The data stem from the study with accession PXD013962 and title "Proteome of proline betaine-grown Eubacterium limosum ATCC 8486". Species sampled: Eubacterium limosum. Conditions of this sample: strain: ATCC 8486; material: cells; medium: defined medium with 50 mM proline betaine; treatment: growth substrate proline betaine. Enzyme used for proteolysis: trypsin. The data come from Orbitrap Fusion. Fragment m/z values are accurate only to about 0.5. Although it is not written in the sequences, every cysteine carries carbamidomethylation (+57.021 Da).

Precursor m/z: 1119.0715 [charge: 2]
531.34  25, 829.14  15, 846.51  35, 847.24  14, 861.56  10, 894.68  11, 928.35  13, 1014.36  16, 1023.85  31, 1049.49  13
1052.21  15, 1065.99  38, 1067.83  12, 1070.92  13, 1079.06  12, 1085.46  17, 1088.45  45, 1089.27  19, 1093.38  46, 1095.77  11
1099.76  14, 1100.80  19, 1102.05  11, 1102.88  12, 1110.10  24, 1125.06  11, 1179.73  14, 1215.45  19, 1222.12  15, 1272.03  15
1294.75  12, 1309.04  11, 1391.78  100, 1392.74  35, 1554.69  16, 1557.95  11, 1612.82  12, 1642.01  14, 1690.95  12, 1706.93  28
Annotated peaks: 531.34 = y5, 1179.73 = y11, 1294.75 = y12, 1391.78 = y13, 1554.69 = y14, 846.51 = b8, 1706.93 = b16, 1110.10 = p-H2O++, 1392.74 = y13 13C
Candidates, best first:
- QLLAEAGYPN(+0.98)GYTIDVPLSSK | 0.85
Chemical formula: C101H157N23O34 | Monoisotopic mass: 2236.1263 Da | Error: +0.9 ppm | Explained intensity: 35% | Cleavages seen: 5 of 20 | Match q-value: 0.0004 | From protein: ABC transporter substrate-binding protein (B2M23_13675, A0AAC9QVZ9) | Residues: 357-377 | Species: Eubacterium limosum | Measured neutral mass: 2236.128 Da | Order not shown by the fragments: Q1-G7, G11-V16, P17-K21